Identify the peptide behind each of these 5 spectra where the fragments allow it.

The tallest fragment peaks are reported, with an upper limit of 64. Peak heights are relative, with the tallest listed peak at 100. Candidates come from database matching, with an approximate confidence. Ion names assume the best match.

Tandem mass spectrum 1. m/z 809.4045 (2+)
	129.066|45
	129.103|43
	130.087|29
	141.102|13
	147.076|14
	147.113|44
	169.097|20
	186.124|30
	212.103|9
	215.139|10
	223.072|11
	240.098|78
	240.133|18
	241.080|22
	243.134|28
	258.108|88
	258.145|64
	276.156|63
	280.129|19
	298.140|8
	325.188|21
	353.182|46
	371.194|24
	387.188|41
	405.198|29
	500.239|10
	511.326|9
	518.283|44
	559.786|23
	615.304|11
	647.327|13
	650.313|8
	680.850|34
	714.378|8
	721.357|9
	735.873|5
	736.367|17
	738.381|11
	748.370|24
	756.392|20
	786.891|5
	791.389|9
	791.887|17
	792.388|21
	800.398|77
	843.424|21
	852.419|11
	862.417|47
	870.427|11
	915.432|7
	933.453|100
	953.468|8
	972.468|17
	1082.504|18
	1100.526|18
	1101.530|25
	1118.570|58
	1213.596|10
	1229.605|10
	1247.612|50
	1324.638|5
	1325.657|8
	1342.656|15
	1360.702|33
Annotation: 129.103 is y1-H2O; 130.087 is y1-NH3; 147.113 is y1; 215.139 is internal LE-CO; 240.098 is b2-H2O; 241.080 is b2-NH3; 243.134 is internal LE; 258.108 is b2; 258.145 is y2-H2O; 276.156 is y2; 353.182 is b3-H2O; 371.194 is b3; 387.188 is y3-H2O; 405.198 is y3; 500.239 is b4; 518.283 is y4; 559.786 is y9 2+; 615.304 is y10-H2O 2+; 647.327 is y5; 680.850 is y11 2+; 735.873 is y12-H2O 2+; 736.367 is y12-NH3 2+; 738.381 is b6-H2O; 748.370 is y6; 756.392 is b6; 800.398 is parent-H2O 2+; 852.419 is b7-H2O; 862.417 is y7; 870.427 is b7; 915.432 is y8-H2O; 933.453 is y8; 953.468 is b8-H2O; 1082.504 is b9-H2O; 1100.526 is b9; 1101.530 is y9-NH3; 1118.570 is y9; 1213.596 is b10; 1229.605 is y10-H2O; 1247.612 is y10; 1324.638 is b11-H2O; 1342.656 is b11; 1360.702 is y11
Call: EQLEK(+57.02)ANTELEEK 0.90
Formula: C67H112N18O28
Precursor mass error: +3.2 ppm
Intensity explained: 80%

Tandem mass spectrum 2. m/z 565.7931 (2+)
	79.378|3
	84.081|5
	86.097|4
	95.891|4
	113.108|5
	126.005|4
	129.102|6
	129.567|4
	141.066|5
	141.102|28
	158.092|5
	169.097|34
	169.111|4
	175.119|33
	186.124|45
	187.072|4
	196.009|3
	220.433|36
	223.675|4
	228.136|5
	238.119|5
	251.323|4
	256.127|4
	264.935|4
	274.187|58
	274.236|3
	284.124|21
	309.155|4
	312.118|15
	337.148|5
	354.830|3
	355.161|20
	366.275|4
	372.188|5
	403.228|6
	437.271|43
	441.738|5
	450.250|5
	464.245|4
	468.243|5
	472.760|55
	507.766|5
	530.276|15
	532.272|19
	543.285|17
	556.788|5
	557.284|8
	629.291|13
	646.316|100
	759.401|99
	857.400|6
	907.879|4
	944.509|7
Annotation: 86.097 is immonium L/I; 158.092 is y1-NH3; 175.119 is y1; 187.072 is b2; 228.136 is internal LN; 274.187 is y2; 355.161 is b3-NH3; 372.188 is b3; 403.228 is y3; 464.245 is y7-NH3 2+; 468.243 is b4-NH3; 472.760 is y7 2+; 530.276 is y8 2+; 532.272 is y4; 556.788 is parent-H2O 2+; 557.284 is parent-NH3 2+; 629.291 is y5-NH3; 646.316 is y5; 759.401 is y6; 857.400 is b7; 944.509 is y7
Call: ADK(+57.02)LNEEVR 0.90
Formula: C46H79N15O18
Precursor mass error: -1.0 ppm
Intensity explained: 58%

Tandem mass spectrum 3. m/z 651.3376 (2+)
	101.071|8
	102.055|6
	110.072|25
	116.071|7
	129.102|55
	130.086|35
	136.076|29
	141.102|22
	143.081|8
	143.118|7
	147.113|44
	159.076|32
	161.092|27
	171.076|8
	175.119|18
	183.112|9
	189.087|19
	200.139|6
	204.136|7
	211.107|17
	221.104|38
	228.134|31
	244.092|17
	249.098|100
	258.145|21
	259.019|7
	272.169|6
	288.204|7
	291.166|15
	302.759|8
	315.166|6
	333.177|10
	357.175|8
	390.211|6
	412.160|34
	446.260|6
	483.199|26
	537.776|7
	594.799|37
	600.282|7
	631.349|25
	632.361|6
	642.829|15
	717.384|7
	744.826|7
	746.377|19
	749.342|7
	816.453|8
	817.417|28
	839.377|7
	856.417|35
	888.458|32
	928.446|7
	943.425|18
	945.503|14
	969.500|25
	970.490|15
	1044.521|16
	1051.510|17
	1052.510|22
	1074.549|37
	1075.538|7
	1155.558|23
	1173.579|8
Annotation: 102.055 is immonium E; 129.102 is y1-H2O; 130.086 is y1-NH3; 147.113 is y1; 200.139 is a2; 211.107 is b2-NH3; 228.134 is b2; 315.166 is y2-H2O; 333.177 is y2; 357.175 is b3; 446.260 is y3; 537.776 is y8 2+; 594.799 is y9 2+; 642.829 is parent-NH3 2+; 717.384 is y5; 816.453 is y6; 839.377 is b7-NH3; 856.417 is b7; 945.503 is y7; 969.500 is b8; 1074.549 is y8; 1155.558 is b9
Call: LNEEVRDLE(+57.02)K 0.90
Formula: C54H92N16O21
Precursor mass error: -1.3 ppm
Intensity explained: 37%

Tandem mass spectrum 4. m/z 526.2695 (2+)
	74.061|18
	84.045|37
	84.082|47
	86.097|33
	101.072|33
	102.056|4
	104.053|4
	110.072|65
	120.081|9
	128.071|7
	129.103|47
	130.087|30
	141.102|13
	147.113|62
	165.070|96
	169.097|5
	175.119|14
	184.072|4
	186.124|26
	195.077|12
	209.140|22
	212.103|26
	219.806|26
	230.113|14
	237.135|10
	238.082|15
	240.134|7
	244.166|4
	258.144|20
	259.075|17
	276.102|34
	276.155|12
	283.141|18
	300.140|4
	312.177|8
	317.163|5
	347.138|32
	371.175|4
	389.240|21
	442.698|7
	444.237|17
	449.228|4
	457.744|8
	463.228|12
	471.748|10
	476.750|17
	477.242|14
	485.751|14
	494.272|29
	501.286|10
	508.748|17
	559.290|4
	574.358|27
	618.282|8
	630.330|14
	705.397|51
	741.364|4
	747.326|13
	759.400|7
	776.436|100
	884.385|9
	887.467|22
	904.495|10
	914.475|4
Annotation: 84.045 is immonium E-H2O; 84.082 is immonium K-NH3; 86.097 is immonium L/I; 101.072 is immonium Q; 102.056 is immonium E; 104.053 is immonium M; 129.103 is y1-H2O; 130.087 is y1-NH3; 147.113 is y1; 212.103 is b2-CH4SO; 258.144 is y2-H2O; 259.075 is b2-NH3; 276.102 is b2; 276.155 is y2; 283.141 is b3-CH4SO; 347.138 is b3; 389.240 is y3; 444.237 is y7-NH3 2+; 494.272 is parent-CH4SO 2+; 501.286 is internal AMK(+57.02)L; 559.290 is internal MK(+57.02)LE; 574.358 is y4; 705.397 is y5; 776.436 is y6; 887.467 is y7-NH3; 904.495 is y7
Call: M(+15.99)QAMK(+57.02)LEK 0.90
Formula: C43H78N12O14S2
Precursor mass error: +4.0 ppm
Intensity explained: 58%

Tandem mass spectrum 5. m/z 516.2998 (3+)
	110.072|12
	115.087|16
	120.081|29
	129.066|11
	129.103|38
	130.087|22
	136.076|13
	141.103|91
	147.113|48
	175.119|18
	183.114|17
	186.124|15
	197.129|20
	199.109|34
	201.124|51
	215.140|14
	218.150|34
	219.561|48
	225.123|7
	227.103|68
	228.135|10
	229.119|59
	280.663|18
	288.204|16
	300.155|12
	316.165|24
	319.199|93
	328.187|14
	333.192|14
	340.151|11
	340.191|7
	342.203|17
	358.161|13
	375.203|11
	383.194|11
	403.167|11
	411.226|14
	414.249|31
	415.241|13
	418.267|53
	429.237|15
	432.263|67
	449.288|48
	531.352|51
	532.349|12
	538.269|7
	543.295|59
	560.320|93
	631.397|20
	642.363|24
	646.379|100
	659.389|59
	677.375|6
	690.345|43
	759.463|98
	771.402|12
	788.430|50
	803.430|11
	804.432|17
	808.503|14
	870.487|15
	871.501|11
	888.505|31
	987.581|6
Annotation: 120.081 is immonium F; 129.103 is y1-H2O; 130.087 is y1-NH3; 147.113 is y1; 186.124 is b1; 201.124 is y2-NH3; 218.150 is y2; 228.135 is internal VQ; 229.119 is internal VE; 280.663 is b4 2+; 316.165 is b2-NH3; 319.199 is y3; 328.187 is internal DLV; 333.192 is b2; 340.151 is internal EID-H2O; 342.203 is internal VEI; 358.161 is internal EID; 375.203 is internal FVQ; 414.249 is b3-H2O; 418.267 is y4; 429.237 is internal DLVT; 432.263 is b3; 531.352 is y5; 543.295 is b4-NH3; 560.320 is b4; 631.397 is a5; 642.363 is b5-NH3; 646.379 is y6; 659.389 is b5; 759.463 is y7; 771.402 is b6-NH3; 788.430 is b6; 888.505 is y8; 987.581 is y9
Call: (+57.02)-KFVQVEIDLVTAK 0.65; or K(+57.02)FVQVEIDLVTAK 0.25

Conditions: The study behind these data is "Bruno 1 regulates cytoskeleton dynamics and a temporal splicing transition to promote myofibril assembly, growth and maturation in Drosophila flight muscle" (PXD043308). Taxon: Drosophila melanogaster. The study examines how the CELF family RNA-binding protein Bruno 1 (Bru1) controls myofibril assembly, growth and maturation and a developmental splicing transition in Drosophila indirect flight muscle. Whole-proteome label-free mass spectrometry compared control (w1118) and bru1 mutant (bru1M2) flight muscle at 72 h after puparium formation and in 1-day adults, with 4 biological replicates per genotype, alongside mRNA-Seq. The protein sample was treated with trypsin for digestion. Spectra from Q Exactive HF, fragmentation method HCD.